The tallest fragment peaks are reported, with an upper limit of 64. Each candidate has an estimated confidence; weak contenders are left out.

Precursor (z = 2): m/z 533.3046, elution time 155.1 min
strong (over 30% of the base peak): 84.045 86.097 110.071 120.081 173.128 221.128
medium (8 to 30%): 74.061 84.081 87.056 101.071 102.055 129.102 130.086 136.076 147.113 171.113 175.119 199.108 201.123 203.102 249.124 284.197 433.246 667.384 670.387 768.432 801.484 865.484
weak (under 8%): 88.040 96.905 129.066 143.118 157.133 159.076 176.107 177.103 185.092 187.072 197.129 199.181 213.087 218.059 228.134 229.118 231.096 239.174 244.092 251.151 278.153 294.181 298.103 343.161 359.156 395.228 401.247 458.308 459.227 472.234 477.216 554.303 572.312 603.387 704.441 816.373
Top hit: SIPTLM[Oxidation]IFK (high)
Mods: oxidation on M6 | Calculated monoisotopic mass: 1064.5940 Da | Explained intensity: 56% | Bonds covered: 6 of 8
Assignments: y1 = 147.113, y2 = 294.181, y4 = 554.303, y5 = 667.384, y6 = 768.432, y7 = 865.484, y7^2+ = 433.246, b2 = 201.123, y1-H2O = 129.102, y1-NH3 = 130.086, y5-CH4SO = 603.387, y7-CH4SO = 801.484, y7-CH4SO^2+ = 401.247, a2 = 173.128, internal PT-CO = 171.113, internal PT = 199.108, internal PTLM[Oxidation] = 459.227, internal PTLM[Oxidation]I = 572.312, imm(T) = 74.061, imm(K-NH3) = 84.081, imm(L/I) = 86.097, imm(F) = 120.081

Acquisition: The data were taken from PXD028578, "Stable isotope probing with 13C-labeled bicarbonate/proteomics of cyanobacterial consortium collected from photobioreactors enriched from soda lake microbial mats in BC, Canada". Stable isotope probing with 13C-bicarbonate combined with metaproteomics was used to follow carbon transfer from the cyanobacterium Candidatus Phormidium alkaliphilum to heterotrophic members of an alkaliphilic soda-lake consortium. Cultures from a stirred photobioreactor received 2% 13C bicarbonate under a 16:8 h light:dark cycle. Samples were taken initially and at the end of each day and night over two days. Recorded for this sample: organism: cyanobacterial consortium (Candidatus Phormidium alkaliphilum with heterotrophic bacteria); material: cell pellet; treatment: 13C-bicarbonate (2% 13C); setting: stirred photobioreactor, 16:8 h light:dark. For digestion, trypsin was used. The peptide ions were fragmented by HCD; the mass spectrometer was Q Exactive.